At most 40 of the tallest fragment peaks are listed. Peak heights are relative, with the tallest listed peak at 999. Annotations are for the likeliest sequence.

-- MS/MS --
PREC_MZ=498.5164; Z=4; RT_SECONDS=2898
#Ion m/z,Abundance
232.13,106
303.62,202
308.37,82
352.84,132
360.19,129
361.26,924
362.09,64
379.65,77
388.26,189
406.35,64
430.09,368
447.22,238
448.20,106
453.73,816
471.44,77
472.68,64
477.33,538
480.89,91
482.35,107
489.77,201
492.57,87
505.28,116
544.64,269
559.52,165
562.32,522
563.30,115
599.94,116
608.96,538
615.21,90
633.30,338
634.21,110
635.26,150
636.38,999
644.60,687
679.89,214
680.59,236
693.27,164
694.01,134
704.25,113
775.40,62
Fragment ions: {"y2": 232.13, "y3": 360.19, "y4": 447.22, "y5": 562.32, "y6": 633.30, "y7": 704.25, "y8": 775.40, "y8^2": 388.26, "y14^2": 693.27, "b2": 505.28, "b3^2": 303.62, "b8^2": 559.52, "b9^2": 608.96, "b10^2": 644.60, "b11^2": 679.89, "b9-18^2": 599.94, "a2": 477.33, "y5+i": 563.30, "y6+i": 634.21}
Shortlist:
  M(ox)K(tmt)TPLTEAVAAADSQGR (confidence 99%)
Chemical formula: C80[13C]4H144N23[15N]O29S | Share of listed intensity explained: 48% | Cleavages seen: 10 of 16 | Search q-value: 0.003 | Residues whose order the peaks leave open: M1-K2, P4-A8, G16-R17

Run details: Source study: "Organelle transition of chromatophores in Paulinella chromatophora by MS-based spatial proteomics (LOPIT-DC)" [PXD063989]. Species sampled: Paulinella chromatophora. Sample details: material: cells; channels: 10 differential centrifugation fractions plus whole cell lysate. Proteolytic enzyme: trypsin. The spectra come from Orbitrap Fusion Lumos, and fragmentation was by CID. Fragment masses are of low resolution, good to about 0.5 m/z.